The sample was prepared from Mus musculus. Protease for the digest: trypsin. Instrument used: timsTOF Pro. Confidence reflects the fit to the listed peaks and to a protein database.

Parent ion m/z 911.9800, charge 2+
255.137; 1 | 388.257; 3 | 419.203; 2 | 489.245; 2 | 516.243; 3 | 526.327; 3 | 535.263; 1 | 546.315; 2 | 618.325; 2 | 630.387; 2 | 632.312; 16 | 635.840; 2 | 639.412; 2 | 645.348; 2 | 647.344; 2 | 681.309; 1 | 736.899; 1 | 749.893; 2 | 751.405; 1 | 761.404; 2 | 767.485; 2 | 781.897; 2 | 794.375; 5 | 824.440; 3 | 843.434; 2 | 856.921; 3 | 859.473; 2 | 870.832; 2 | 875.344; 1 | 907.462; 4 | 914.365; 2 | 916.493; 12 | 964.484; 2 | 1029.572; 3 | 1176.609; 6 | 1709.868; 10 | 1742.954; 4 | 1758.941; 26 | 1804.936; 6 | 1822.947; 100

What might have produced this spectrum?
IFGESIM(+15.99)IGVKPC(+57.02)IDK - 99%

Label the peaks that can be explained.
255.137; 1 ? | 388.257; 3 ? | 419.203; 2 ? | 489.245; 2 ? | 516.243; 3 b(5)-H2O | 526.327; 3 ? | 535.263; 1 y(4) | 546.315; 2 ? | 618.325; 2 ? | 630.387; 2 ? | 632.312; 16 y(5) | 635.840; 2 b(12)-H2O++ | 639.412; 2 ? | 645.348; 2 y(11)++ | 647.344; 2 b(6) | 681.309; 1 ? | 736.899; 1 ? | 749.893; 2 ? | 751.405; 1 ? | 761.404; 2 ? | 767.485; 2 ? | 781.897; 2 y(14)++ | 794.375; 5 b(7) | 824.440; 3 ? | 843.434; 2 ? | 856.921; 3 ? | 859.473; 2 y(7) | 870.832; 2 ? | 875.344; 1 ? | 907.462; 4 b(8) | 914.365; 2 ? | 916.493; 12 y(8) | 964.484; 2 b(9) | 1029.572; 3 y(9) | 1176.609; 6 y(10) | 1709.868; 10 y(15) | 1742.954; 4 ? | 1758.941; 26 ? | 1804.936; 6 ? | 1822.947; 100 precursor

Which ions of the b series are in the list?
b6, b7, b8 and b9.

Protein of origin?
Nucleoporin NUP35 (Nup35, Q8R4R6), residues 230 to 245.

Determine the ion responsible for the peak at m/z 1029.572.
At m/z 1029.572: y(9), corresponding to the last 9 residues (IGVKPCIDK), charge 1+.

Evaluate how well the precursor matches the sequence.
The calculated m/z equals 911.9757; accordingly, the error equals +4.7 ppm.